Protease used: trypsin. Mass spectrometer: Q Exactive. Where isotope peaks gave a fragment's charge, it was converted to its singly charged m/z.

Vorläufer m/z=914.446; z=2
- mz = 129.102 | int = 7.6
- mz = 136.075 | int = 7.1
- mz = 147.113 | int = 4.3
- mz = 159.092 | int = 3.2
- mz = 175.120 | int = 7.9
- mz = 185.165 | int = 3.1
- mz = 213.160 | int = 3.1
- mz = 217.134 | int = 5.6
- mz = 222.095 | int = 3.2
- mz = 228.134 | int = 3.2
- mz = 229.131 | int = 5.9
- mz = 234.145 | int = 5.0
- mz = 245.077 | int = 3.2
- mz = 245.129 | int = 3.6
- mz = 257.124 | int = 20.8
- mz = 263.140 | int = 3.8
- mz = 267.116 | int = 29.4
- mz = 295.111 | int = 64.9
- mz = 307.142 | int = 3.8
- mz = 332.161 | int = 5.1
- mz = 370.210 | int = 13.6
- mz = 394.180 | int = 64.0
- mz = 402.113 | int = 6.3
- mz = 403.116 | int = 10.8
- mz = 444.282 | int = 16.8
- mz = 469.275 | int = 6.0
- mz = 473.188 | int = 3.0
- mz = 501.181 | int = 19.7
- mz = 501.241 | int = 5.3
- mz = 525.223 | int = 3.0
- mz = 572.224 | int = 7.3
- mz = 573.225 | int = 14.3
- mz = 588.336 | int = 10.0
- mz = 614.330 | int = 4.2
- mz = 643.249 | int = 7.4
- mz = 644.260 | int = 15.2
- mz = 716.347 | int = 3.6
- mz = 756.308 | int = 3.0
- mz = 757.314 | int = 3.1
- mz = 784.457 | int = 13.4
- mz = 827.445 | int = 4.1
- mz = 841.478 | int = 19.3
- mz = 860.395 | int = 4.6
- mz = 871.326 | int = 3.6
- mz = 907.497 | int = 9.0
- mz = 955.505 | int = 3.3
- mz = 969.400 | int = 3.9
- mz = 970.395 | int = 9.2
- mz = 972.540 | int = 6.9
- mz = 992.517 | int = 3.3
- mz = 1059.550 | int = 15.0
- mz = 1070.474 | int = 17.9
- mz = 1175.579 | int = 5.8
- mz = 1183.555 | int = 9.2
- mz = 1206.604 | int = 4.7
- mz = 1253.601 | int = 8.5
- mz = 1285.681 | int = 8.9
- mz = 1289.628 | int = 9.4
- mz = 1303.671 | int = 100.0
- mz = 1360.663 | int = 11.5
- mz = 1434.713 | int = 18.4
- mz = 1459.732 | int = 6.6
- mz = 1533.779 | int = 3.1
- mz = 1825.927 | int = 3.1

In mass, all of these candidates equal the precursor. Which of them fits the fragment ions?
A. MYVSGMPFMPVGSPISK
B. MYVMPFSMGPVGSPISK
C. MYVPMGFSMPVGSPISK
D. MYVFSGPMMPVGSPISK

Option B. For the b and y ions, the match counts are 9 for A, 13 for B, 10 for C and 9 for D.

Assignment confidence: confident, 99%
Fragment assignments:
ion	m/z
y1	147.113
y2	234.145
y4	444.282
y6	588.336
y8	784.457
y9	841.478
y11	1059.550
y13	1303.671
y14	1434.713
y15	1533.779
b2	295.111
b3	394.180
b4	525.223
y1-H2O	129.102
b8-H2O	969.400
a2	267.116
internal-PF-CO	217.134
internal-PF	245.129
internal-YV	263.140
internal-PFS	332.161
imm(Y)	136.075